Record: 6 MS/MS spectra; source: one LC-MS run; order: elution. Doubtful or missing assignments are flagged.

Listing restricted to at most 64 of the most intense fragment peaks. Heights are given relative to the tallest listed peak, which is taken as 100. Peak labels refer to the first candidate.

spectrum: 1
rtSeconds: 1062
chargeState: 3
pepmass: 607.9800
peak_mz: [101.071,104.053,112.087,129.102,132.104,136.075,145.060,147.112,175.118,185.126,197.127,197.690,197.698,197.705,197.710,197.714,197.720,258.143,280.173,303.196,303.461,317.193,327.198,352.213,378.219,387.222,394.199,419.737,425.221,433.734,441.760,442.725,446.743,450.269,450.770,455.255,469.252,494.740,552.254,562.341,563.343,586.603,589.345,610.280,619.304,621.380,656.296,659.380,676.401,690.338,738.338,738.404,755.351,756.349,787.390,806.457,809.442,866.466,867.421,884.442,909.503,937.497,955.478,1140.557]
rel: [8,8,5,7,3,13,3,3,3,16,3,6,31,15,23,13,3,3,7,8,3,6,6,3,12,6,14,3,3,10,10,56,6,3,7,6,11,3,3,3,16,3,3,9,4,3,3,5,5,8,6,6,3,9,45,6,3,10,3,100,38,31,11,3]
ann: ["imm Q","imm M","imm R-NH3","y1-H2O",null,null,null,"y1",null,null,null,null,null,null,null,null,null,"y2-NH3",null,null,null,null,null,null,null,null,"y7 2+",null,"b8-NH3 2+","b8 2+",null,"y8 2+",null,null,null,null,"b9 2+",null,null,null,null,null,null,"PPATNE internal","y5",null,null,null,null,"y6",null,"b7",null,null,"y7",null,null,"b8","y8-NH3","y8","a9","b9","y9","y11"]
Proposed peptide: RKPPAMGQAPPATNEQK at M+1 - 90%

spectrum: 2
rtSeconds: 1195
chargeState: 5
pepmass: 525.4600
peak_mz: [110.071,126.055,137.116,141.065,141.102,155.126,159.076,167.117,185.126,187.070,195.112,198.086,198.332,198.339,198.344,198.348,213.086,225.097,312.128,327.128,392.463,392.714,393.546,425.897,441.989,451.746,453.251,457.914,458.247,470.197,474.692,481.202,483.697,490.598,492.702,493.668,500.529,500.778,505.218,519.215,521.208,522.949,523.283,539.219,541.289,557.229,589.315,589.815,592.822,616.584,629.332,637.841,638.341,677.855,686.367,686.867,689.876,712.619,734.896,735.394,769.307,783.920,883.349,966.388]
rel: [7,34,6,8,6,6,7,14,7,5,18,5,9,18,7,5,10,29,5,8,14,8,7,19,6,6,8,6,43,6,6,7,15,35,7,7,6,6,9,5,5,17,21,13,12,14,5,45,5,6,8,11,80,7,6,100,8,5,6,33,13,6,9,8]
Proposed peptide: KQENKDEALPPPPPPEFC(+57.02)PAFSK - 50% / other - 50%

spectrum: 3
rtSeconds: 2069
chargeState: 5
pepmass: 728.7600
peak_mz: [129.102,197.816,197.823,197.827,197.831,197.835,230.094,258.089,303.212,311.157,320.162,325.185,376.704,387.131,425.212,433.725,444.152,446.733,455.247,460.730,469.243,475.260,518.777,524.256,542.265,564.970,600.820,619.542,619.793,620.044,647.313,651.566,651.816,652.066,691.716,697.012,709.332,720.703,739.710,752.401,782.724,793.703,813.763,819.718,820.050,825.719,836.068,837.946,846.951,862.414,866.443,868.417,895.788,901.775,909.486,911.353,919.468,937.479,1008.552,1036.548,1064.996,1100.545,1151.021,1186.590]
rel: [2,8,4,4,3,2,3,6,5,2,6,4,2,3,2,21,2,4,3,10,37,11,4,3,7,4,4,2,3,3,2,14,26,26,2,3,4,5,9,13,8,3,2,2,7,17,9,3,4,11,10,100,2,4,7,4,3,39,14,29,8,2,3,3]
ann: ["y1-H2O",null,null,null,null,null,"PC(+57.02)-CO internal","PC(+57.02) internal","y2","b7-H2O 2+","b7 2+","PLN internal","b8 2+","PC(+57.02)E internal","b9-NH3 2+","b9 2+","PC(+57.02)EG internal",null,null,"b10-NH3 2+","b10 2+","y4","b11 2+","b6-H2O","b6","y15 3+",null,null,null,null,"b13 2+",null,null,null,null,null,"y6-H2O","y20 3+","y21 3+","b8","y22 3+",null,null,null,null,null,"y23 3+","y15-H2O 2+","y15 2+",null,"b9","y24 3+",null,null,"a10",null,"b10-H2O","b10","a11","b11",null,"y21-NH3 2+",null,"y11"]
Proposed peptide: RPGGSSPLNAVPC(+57.02)EGPPGSEPPRRPPPAPHDGDRK at M+1 - 90%

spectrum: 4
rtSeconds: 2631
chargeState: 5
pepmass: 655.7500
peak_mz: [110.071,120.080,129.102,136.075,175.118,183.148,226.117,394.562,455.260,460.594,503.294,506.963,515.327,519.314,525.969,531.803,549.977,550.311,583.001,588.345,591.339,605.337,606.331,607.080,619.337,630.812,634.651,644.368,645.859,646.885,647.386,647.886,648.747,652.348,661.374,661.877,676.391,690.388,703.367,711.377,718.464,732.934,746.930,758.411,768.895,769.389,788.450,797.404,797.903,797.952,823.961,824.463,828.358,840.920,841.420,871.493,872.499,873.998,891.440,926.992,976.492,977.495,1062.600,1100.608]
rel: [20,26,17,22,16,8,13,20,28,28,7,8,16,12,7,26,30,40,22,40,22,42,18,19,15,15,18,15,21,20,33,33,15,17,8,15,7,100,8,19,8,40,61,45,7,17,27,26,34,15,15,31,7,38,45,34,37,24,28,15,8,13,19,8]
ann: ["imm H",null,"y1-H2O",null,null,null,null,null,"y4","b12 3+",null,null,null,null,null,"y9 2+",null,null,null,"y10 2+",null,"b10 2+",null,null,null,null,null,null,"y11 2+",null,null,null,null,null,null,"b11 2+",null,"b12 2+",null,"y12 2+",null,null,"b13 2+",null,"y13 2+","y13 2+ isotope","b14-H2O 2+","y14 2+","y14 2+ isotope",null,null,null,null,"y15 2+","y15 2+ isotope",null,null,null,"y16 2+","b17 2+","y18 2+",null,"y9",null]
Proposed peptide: HRVHAQRPNLIGLTSGDMDLPPREKPPNK at M+1 - 90%

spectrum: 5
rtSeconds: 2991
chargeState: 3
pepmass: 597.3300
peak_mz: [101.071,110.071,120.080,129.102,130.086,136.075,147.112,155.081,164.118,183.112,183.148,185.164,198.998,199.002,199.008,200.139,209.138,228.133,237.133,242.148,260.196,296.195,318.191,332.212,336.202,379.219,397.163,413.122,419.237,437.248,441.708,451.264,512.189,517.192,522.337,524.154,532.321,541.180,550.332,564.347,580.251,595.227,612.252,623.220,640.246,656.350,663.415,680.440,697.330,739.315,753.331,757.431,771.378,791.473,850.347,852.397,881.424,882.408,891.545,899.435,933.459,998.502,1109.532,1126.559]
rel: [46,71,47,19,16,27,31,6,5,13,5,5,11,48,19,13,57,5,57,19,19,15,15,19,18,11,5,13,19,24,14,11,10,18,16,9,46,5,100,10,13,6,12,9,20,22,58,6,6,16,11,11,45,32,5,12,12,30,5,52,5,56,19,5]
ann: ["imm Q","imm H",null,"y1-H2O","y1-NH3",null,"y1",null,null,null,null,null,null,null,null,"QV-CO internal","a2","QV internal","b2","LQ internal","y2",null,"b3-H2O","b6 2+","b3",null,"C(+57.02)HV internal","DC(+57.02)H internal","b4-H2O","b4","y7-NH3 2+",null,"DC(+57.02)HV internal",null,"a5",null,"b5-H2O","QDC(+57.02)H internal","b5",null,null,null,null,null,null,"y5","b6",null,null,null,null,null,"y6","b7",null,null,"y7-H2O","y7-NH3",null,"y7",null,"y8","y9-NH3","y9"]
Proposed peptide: HVVTLLQVQDC(+57.02)HVLK at M+1 - 90%

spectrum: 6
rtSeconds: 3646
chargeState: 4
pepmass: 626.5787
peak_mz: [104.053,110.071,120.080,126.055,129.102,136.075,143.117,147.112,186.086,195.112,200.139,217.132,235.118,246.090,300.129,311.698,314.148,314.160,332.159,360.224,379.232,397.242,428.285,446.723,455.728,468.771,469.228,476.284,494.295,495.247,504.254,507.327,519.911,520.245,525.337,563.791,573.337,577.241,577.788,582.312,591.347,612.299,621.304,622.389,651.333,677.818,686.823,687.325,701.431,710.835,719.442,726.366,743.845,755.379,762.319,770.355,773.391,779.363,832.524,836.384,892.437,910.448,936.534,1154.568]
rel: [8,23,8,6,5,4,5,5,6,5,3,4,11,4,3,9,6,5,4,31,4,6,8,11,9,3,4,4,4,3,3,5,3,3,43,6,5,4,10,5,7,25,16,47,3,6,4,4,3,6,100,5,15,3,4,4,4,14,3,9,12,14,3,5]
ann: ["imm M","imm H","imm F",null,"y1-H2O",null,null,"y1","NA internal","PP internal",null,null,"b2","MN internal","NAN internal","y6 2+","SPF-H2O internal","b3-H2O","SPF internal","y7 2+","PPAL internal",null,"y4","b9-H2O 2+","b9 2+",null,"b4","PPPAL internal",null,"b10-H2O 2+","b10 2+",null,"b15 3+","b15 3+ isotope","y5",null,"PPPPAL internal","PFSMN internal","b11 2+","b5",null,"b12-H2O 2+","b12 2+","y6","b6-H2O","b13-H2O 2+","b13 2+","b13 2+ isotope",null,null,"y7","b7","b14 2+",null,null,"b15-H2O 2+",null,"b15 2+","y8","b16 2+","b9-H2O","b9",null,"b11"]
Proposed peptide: HPPHLSGPSPFSMNANLPPPPALK - 99%

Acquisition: Sample organism: Homo sapiens. Recorded for this sample: strain: HEK293; material: cells; method: SILAC labelling; fraction: 09. Proteins were proteolysed with trypsin. Fragmented using HCD.